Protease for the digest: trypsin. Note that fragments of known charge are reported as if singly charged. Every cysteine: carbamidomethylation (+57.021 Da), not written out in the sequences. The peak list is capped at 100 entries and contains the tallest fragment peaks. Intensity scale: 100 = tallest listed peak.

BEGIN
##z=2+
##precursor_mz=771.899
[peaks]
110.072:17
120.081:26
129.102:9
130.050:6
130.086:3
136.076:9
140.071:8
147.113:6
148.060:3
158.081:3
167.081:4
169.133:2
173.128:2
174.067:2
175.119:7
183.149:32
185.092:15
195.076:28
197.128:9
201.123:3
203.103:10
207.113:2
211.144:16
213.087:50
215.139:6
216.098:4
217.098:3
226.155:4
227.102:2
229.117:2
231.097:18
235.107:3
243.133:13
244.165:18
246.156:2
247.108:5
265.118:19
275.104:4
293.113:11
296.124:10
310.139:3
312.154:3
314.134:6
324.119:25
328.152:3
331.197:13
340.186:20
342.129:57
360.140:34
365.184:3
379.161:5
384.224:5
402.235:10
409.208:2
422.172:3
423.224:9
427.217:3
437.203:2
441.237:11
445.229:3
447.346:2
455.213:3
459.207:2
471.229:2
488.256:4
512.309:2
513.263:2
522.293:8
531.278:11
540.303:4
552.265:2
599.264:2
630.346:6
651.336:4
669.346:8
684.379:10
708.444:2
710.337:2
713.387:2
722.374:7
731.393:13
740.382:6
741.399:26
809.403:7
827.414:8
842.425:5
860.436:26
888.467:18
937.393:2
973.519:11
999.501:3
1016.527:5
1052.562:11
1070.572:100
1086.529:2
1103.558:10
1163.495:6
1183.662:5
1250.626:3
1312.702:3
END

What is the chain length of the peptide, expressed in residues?
A total of 14 residues.

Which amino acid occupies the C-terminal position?
Residue: lysine (K).

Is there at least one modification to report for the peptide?
No modification to report.

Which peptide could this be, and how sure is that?
ETELPIETVEASPK
Assignment confidence: 99%

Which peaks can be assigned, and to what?
y1	147.113
y2	244.165
y3	331.197
y4	402.235
y5	531.278
y6	630.346
y7	731.393
y8	860.436
y9	973.519
y10	1070.572
y11	1183.662
y12	1312.702
b2	231.097
b3	360.140
y1-H2O	129.102
y1-NH3	130.086
y2-H2O	226.155
y4-H2O	384.224
y5-H2O	513.263
y7-H2O	713.387
y8-H2O	842.425
y10-H2O	1052.562
b2-H2O	213.087
b3-H2O	342.129
b4-H2O	455.213
b5-H2O	552.265
a2	203.103
internal SP-H2O	167.081
internal TV-CO	173.128
internal LP-CO	183.149
internal SP	185.092
internal TV	201.123
internal LP	211.144
internal EL-CO	215.139
internal VE	229.117
internal EL	243.133
internal ELP	340.186
internal TELP	441.237
internal ETVE	459.207
internal PIETV	540.303
internal PIETVE	669.346

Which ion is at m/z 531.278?
At m/z 531.278 the ion is y5, which denotes the last 5 residues (EASPK), charge 1+.